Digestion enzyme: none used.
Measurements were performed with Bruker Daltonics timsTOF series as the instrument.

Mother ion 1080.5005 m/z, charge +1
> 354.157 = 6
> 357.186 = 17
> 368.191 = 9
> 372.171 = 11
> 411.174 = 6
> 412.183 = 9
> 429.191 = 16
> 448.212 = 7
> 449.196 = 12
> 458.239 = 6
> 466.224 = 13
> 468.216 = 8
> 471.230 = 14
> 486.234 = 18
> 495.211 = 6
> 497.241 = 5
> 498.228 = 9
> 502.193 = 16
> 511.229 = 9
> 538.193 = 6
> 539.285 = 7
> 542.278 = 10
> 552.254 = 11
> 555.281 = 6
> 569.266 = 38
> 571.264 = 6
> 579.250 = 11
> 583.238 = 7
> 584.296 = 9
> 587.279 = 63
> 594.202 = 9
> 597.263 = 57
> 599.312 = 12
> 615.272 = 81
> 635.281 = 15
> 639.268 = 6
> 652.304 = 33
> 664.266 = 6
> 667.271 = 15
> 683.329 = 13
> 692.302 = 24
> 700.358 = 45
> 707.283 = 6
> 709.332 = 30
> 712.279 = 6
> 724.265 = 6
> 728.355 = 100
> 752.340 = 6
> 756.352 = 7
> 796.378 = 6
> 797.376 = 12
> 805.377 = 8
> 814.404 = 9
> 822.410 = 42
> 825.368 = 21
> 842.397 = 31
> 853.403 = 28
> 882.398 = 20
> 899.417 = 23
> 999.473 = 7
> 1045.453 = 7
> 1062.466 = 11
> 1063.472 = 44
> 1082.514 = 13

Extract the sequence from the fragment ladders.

A neutral mass of 1079.493 Da follows from the precursor at m/z 1080.5005 with charge 1+.

We read the y series from the C-terminus, starting from water plus a proton (19.018):
y ion 466.224: +447.206 = a gap that this step does not resolve
y ion 652.304: +186.080 = W
y ion 709.332: +57.028 = G
y ion 822.410: +113.078 = L/I
From the last y ion up to MH+: 258.09 = possibly E + E

b fragments, read from the N-terminus, starting with one proton (1.007):
b ion 372.171: +371.164 = a gap that this step does not resolve
b ion 429.191: +57.020 = G
b ion 615.272: +186.081 = W
b ion 728.355: +113.083 = L/I
b ion 842.397: +114.042 = N
b ion 899.417: +57.020 = G
Interval from the last b ion to the full peptide (MH+ less H2O): 163.07 = Y

Sequence with mass gaps: [258.09]LGWLNGY. Any L could be I.

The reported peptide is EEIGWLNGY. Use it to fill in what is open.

258.09: EE, 258.085 by calculation
Total: 1079.492 Da calculated, 1079.493 Da from the precursor.

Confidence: very high
Peak assignments: 466.22 y(4), 652.30 y(5), 709.33 y(6), 822.41 y(7), 372.17 b(3), 429.19 b(4), 615.27 b(5), 728.36 b(6), 842.40 b(7), 899.42 b(8), 448.21 y(4)-H2O, 449.20 y(4)-NH3, 635.28 y(5)-NH3, 692.30 y(6)-NH3, 805.38 y(7)-NH3, 597.26 b(5)-H2O, 825.37 b(7)-NH3, 882.40 b(8)-NH3, 587.28 a(5), 700.36 a(6), 814.40 a(7), 1062.47 parent-H2O, 1063.47 parent-NH3, 357.19 internal IGW, 471.23 internal GWLN, 486.23 internal EIGW